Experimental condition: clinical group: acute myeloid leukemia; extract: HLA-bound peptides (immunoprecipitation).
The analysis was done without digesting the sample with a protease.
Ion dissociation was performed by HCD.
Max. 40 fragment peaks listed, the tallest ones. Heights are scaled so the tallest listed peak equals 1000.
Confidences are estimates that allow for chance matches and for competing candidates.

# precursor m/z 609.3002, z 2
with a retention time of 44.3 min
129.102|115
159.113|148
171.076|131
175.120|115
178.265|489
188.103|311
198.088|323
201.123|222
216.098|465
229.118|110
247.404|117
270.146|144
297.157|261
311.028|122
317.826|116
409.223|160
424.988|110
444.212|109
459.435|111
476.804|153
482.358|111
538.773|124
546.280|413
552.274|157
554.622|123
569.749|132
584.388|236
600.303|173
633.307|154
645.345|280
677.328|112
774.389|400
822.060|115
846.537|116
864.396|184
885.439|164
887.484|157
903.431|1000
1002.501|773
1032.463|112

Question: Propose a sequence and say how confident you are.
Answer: NTVEEVHSRF
Confidence in the match: 99%

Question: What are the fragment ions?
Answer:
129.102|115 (?)
159.113|148 (?)
171.076|131 (?)
175.120|115 (?)
178.265|489 (?)
188.103|311 (a2)
198.088|323 (b2-H2O)
201.123|222 (internal TV)
216.098|465 (b2)
229.118|110 (internal VE)
247.404|117 (?)
270.146|144 (?)
297.157|261 (b3-H2O)
311.028|122 (?)
317.826|116 (?)
409.223|160 (y3)
424.988|110 (?)
444.212|109 (b4)
459.435|111 (?)
476.804|153 (?)
482.358|111 (?)
538.773|124 (?)
546.280|413 (y4)
552.274|157 (y9(2+))
554.622|123 (?)
569.749|132 (?)
584.388|236 (?)
600.303|173 (precursor-H2O(2+))
633.307|154 (?)
645.345|280 (y5)
677.328|112 (?)
774.389|400 (y6)
822.060|115 (?)
846.537|116 (?)
864.396|184 (?)
885.439|164 (?)
887.484|157 (?)
903.431|1000 (y7)
1002.501|773 (y8)
1032.463|112 (?)

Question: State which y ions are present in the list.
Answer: y3, y4, y5, y6, y7, y8 and y9.

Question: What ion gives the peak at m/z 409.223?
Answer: m/z 409.223 corresponds to y3, i.e. the last 3 residues (SRF), charge 1+.

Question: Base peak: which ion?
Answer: For m/z 903.431, the assignment is y7: the last 7 residues (EEVHSRF), charge 1+.